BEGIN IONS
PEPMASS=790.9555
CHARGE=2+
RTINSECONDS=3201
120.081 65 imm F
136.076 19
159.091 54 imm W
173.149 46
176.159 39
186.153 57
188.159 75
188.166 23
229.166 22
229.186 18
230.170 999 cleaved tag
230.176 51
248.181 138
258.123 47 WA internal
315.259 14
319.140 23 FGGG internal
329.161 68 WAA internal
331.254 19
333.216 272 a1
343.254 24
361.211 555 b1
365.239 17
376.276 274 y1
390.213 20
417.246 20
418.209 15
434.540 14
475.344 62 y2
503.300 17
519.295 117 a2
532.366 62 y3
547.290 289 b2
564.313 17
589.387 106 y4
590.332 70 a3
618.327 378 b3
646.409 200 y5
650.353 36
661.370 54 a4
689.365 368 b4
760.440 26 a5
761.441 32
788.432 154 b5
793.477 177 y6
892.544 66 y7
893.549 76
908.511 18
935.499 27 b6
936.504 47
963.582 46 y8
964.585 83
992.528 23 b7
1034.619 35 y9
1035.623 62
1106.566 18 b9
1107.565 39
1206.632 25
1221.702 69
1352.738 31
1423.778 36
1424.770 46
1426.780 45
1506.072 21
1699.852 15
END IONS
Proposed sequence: [+229.1629]-MWAAVFGGGVK[+229.1629]
ID confidence: near certain
Calculated mass: 1579.8951 Da; Mass error: +0.9 ppm; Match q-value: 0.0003; Protein match: Dmx-like 2 (Dmxl2, F1M3W5); Location: 2378-2388

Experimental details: This one is from Rattus norvegicus. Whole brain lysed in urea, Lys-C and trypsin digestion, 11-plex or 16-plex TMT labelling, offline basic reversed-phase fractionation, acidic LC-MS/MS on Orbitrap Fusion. The sample: material: whole brain. The protein sample was treated with trypsin for digestion. Instrument and fragmentation method: Orbitrap Fusion, HCD.